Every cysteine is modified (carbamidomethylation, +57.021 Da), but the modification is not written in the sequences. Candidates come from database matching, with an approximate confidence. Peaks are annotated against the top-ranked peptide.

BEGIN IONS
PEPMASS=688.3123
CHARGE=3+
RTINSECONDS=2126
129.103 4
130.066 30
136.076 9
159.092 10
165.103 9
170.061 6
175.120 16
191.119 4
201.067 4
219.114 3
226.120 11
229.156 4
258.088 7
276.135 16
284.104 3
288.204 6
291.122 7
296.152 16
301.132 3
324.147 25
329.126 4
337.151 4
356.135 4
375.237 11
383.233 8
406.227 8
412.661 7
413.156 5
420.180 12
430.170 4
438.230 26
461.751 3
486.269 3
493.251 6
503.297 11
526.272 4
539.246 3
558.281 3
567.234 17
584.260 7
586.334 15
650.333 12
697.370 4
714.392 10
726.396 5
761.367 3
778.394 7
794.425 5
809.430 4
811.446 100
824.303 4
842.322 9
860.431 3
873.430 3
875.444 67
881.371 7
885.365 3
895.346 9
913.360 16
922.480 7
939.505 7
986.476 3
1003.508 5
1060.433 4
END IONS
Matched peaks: 175.12 [y1 +R] | 288.20 [y2 +L] | 375.24 [y3 +S] | 503.30 [y4 +Q] | 650.33 [y5 +M[Oxidation]] | 778.39 [y6 +Q] | 875.44 [y7 +P] | 438.23 [y7^2] | 1003.51 [y8 +Q] | 324.15 [b2 +HW] | 567.23 [b4 +NE] | 842.32 [b6 +W[Dioxidation]G] | 913.36 [b7 +A] | 1060.43 [b8 +F] | 486.27 [y4-NH3] | 586.33 [y5-CH4SO] | 714.39 [y6-CH4SO] | 761.37 [y6-NH3] | 811.45 [y7-CH4SO] | 406.23 [y7-CH4SO^2] | 939.51 [y8-CH4SO] | 986.48 [y8-NH3] | 493.25 [y8-H2O^2] | 420.18 [b3-H2O] | 412.66 [b6-H2O^2] | 413.16 [b6-NH3^2] | 895.35 [b7-H2O] | 296.15 [a2] | 885.37 [a7] | 191.12 [internal AF-CO] | 219.11 [internal AF] | 226.12 [internal QP] | 276.14 [internal FQ] | 301.13 [internal WN] | 159.09 [imm. W]
Top hit: HWNEW[Dioxidation]GAFQPQM[Oxidation]QSLR
Estimated probability: 0.90
Chemical formula: C91H127N27O27S
Precursor mass error: +1.7 ppm
Share of listed intensity explained: 74%
Protein: Beta-crystallin B1 (CRYBB1, P53674)
Location: 215-230
Measured neutral mass: 2061.915 Da
Order not fixed by the main ion series: H1-W2, N3-E4, W5-G6

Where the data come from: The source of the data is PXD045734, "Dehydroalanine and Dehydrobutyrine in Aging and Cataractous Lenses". Material from Homo sapiens was analysed. Cleavage enzyme: trypsin. Instrument: Q Exactive; fragmentation: HCD.